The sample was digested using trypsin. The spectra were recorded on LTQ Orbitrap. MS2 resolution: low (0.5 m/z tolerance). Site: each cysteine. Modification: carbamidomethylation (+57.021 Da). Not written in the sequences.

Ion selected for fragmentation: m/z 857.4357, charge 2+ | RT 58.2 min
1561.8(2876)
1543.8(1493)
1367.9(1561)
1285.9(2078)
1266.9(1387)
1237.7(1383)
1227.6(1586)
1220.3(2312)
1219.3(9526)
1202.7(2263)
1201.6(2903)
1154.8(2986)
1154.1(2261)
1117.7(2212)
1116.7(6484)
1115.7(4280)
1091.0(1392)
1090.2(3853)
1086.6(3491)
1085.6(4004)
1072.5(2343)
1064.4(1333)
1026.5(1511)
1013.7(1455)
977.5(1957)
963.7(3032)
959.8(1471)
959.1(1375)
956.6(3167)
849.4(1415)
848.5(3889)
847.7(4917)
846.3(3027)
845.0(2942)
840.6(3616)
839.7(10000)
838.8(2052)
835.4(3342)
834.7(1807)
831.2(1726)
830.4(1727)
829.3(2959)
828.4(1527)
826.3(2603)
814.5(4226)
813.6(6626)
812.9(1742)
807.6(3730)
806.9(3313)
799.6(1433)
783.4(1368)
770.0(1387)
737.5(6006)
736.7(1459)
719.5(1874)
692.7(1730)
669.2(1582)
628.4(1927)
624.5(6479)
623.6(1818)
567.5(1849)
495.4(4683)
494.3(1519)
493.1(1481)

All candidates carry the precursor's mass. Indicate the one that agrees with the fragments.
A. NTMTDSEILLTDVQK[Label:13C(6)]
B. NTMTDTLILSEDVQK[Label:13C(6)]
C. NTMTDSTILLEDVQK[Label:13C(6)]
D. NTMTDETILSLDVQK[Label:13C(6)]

Candidate C, NTMTDSTILLEDVQK[Label:13C(6)]. For the b and y ions, the match counts are 6 for A, 7 for B, 11 for C and 6 for D.

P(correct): 0.99
Interpreted peaks: 624.5 = y5 | 737.5 = y6 | 495.4 = y4 | 963.7 = y8 | 1201.6 = b11-H2O | 1561.8 = b14 | 1072.5 = b10-H2O | 977.5 = b9 | 719.5 = y6-H2O | 1367.9 = y12 | 1543.8 = b14-H2O | 1266.9 = y11